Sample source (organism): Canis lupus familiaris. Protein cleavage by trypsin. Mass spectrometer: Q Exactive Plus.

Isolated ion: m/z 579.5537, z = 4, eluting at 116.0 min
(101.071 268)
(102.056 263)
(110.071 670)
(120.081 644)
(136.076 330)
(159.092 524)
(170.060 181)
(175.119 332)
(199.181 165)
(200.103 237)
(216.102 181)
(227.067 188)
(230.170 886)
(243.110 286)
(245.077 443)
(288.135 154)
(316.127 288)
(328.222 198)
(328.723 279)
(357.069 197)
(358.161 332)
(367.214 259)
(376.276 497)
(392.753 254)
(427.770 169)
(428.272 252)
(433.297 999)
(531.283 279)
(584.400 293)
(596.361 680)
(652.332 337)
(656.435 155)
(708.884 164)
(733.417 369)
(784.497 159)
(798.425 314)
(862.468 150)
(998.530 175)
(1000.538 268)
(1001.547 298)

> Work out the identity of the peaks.
y1 (376.276), y2 (433.297), y3 (596.361), y4 (733.417), y4^2 (367.214), y5 (862.468), y7^2 (531.283), y9^2 (652.332), y10^2 (708.884), b2 (245.077), b3 (358.161), b2-H2O (227.067), a1 (102.056), internal QA (200.103), internal NQ (243.110), internal WE-CO (288.135), internal WE (316.127), imm. Q (101.071), imm. H (110.071), imm. Y (136.076), imm. W (159.092), cleaved tag (230.170)

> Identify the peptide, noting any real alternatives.
EDLIWELLNQAQEHYGK(tmt) [high, 99%]

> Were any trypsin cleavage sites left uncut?
Missed sites: 0.

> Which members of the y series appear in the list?
y1, y2, y3, y4, y5, y7, y9 and y10.

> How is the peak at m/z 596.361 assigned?
The ion y3 gives the peak at m/z 596.361; it corresponds to the last 3 residues (YGK), charge 1+.

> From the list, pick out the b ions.
b2 and b3.